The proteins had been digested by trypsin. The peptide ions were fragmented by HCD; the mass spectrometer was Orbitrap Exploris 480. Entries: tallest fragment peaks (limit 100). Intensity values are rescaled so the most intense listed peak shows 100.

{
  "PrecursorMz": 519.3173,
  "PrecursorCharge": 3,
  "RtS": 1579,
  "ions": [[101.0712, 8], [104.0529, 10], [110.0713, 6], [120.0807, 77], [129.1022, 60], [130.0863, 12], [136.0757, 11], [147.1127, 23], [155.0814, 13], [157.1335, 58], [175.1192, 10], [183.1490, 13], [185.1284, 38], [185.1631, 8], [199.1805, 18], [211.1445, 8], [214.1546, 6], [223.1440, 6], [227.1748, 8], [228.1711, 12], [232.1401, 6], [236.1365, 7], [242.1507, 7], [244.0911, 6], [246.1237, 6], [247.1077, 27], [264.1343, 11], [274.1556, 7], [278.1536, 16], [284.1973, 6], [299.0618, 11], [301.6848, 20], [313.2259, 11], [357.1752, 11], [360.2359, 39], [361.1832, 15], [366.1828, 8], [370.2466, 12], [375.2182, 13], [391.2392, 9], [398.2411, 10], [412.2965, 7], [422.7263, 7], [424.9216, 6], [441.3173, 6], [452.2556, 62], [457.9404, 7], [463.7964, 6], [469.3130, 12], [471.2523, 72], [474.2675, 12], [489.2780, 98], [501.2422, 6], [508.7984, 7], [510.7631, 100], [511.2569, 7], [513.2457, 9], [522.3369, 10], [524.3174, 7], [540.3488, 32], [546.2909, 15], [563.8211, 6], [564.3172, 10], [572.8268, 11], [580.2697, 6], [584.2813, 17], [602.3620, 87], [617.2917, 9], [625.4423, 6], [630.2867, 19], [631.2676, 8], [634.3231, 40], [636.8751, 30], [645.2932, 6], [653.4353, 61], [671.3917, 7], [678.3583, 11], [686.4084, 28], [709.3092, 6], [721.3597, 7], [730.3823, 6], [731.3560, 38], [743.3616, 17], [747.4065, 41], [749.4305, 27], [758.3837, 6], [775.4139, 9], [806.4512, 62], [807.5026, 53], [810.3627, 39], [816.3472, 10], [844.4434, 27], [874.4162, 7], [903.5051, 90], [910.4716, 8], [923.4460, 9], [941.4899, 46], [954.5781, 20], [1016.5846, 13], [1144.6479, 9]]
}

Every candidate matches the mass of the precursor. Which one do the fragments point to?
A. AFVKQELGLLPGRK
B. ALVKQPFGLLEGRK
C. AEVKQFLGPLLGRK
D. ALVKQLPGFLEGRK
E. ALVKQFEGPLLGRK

D: ALVKQLPGFLEGRK. The number of matched b and y ions is 2 for A, 16 for B, 2 for C, 23 for D and 12 for E.

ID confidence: 99%
Peak annotations:
- 489.2780: y4
- 903.5051: y8
- 602.3620: y5
- 120.0807: imm(F)
- 806.4512: y7
- 452.2556: y8++
- 653.4353: b6
- 129.1022: y1-H2O
- 157.1335: a2
- 807.5026: b8
- 360.2359: y3
- 185.1284: b2
- 540.3488: b5
- 636.8751: y11++
- 686.4084: y12++
- 749.4305: y6
- 147.1127: y1
- 954.5781: b9
- 301.6848: y5++
- 1016.5846: y9
- 183.1490: LP-CO internal
- 375.2182: y6++
- 155.0814: PG internal
- 130.0863: y1-NH3
- 469.3130: LVKQ internal
- 228.1711: VK internal
- 370.2466: KQL internal
- 572.8268: y10++
- 522.3369: b5-H2O
- 564.3172: y10-NH3++
- 1144.6479: y10
- 211.1445: LP internal
- 101.0712: imm(Q)
- 242.1507: QL internal
- 457.9404: y12+++
- 508.7984: y9++
- 412.2965: b4
- 236.1365: y4-H2O++
- 424.9216: y11+++
- 214.1546: QL-CO internal
- 625.4423: a6
- 284.1973: b3
- 563.8211: y10-H2O++